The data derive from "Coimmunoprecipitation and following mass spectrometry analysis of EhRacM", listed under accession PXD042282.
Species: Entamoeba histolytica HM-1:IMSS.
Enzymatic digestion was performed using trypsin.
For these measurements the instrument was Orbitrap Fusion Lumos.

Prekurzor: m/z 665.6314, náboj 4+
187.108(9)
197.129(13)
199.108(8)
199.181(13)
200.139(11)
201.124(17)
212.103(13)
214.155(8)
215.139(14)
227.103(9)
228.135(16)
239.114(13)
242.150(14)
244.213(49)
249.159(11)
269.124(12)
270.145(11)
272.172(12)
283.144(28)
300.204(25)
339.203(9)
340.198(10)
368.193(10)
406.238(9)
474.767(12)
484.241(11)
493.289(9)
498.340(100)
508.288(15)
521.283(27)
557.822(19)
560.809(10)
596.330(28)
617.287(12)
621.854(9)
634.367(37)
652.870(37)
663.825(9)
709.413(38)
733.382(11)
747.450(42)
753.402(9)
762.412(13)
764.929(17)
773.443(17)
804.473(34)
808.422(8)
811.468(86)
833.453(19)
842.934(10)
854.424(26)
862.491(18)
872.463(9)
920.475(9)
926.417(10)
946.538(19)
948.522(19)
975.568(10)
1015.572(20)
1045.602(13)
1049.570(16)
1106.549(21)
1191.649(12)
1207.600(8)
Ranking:
  IGNHVLIGPNVQLIAATHPTDPLIR [0.99]
Modifications: none | Molecular formula: C120H199N35O33 | Monoisotopic mass: 2658.4970 Da | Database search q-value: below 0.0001 | Protein match: Acetyltransferase, putative (EHI_143110, C4MAJ4) | Location: 99-123 | Taxon: Entamoeba histolytica | Residues whose order the peaks leave open: I1-V5, P9-N10, P19-D21, P22-R25
Fragment annotation: [(199.108, "int PT"), (200.139, "int VQ-CO"), (212.103, "int PN"), (214.155, "int QL-CO"), (228.135, "int VQ"), (239.114, "int TH"), (242.150, "int QL"), (269.124, "int GPN"), (368.193, "int GPNV"), (406.238, "y7²⁺"), (474.767, "y8²⁺"), (493.289, "a5"), (498.340, "y4"), (508.288, "b10²⁺"), (521.283, "b5"), (557.822, "b11²⁺"), (560.809, "y10²⁺"), (596.330, "y11²⁺"), (621.854, "b12²⁺"), (634.367, "b6"), (652.870, "y12²⁺"), (709.413, "y13²⁺"), (747.450, "b7"), (764.929, "y14-NH3²⁺"), (773.443, "y14²⁺"), (804.473, "b8"), (811.468, "y7"), (948.522, "y8"), (1015.572, "b10"), (1049.570, "y9"), (1191.649, "y11")]